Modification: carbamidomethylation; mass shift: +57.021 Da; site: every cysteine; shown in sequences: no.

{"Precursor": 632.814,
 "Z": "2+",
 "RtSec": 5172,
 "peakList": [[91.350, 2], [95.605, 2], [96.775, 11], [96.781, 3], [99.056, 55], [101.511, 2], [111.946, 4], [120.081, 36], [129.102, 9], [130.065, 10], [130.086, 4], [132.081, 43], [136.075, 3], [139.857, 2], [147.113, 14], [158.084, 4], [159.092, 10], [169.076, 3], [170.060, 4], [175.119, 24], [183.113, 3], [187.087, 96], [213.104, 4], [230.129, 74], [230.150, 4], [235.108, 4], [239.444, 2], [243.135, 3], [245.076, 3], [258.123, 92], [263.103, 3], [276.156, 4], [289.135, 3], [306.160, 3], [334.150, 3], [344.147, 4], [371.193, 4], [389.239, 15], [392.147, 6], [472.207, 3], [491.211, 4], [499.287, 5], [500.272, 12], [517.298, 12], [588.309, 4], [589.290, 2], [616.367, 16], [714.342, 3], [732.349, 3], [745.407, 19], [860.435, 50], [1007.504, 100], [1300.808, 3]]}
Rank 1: AWFDEVQLEK
How sure: 0.99
Calculated monoisotopic mass: 1263.6136 Da; Taxon: Bacillus subtilis; Precursor neutral mass: 1263.613 Da
Ion assignments: F immonium = 120.081, y1-H2O = 129.102, y1-NH3 = 130.086, y1 = 147.113, W immonium = 159.092, a2 = 230.129, internal-FD-CO = 235.108, internal-LE = 243.135, internal-DE = 245.076, b2 = 258.123, internal-FD = 263.103, y2 = 276.156, internal-DEV = 344.147, internal-QLE = 371.193, y3 = 389.239, internal-FDE = 392.147, internal-FDEV = 491.211, y4-H2O = 499.287, y4-NH3 = 500.272, y4 = 517.298, y5 = 616.367, y6 = 745.407, y7 = 860.435, y8 = 1007.504

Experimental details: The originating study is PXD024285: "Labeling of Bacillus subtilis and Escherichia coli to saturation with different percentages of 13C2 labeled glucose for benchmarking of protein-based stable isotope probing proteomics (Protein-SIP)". Species listed for the study: Escherichia coli and Bacillus subtilis subsp. subtilis 6051-HGW. Sample details: strain: ATCC 6051; material: cells; medium: Bacillus minimal medium with glucose; treatment: glucose-2-13C labeling; dose: 0% 13C2 glucose (natural abundance). The digestion used trypsin. Mass spectrometer Q Exactive Plus, fragmentation HCD.